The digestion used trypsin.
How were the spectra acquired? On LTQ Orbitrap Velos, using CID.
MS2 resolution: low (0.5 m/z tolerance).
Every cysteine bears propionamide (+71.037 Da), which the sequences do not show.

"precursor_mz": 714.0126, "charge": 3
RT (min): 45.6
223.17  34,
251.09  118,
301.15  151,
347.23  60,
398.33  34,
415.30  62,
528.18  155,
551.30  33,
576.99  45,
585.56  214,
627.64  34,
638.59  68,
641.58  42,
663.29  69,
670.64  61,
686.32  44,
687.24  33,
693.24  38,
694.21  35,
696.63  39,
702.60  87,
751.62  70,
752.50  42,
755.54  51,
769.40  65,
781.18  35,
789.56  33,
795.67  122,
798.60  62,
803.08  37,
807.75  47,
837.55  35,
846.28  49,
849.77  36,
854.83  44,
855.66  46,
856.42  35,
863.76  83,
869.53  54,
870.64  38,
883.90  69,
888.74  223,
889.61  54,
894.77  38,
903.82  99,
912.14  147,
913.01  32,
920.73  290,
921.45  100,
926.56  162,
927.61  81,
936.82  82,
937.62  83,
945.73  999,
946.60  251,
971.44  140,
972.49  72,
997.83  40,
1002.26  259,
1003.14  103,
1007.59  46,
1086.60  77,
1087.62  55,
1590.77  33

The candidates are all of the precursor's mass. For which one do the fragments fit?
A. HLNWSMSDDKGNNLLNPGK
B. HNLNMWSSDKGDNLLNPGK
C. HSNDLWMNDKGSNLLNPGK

Option A.

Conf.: 99%
Peak annotations: 301.15 [y3+ +PGK], 415.30 [y4+ +N], 641.58 [y6+ +LL], 755.54 [y7+ +N], 869.53 [y8+ +N], 926.56 [y9+ +G], 585.56 [y11++ +DK], 686.32 [y13++ +SD], 795.67 [y15++ +SM], 888.74 [y16++ +W], 945.73 [y17++ +N], 1002.26 [y18++ +L], 251.09 [b2+ +HL], 551.30 [b4+ +NW], 769.40 [b6+ +SM], 971.44 [b8+ +SD], 1086.60 [b9+ +D], 693.24 [b12++ +KGN], 863.76 [b15++ +NLL], 920.73 [b16++ +N], 347.23 [b3-H2O+], 223.17 [a2+], 528.18 [y5+ or y10++], 936.82 [y17-H2O++ or y17-NH3++], 870.64 [y8+ isotope], 927.61 [y9+ isotope], 972.49 [b8+ isotope], 1087.62 [b9+ isotope]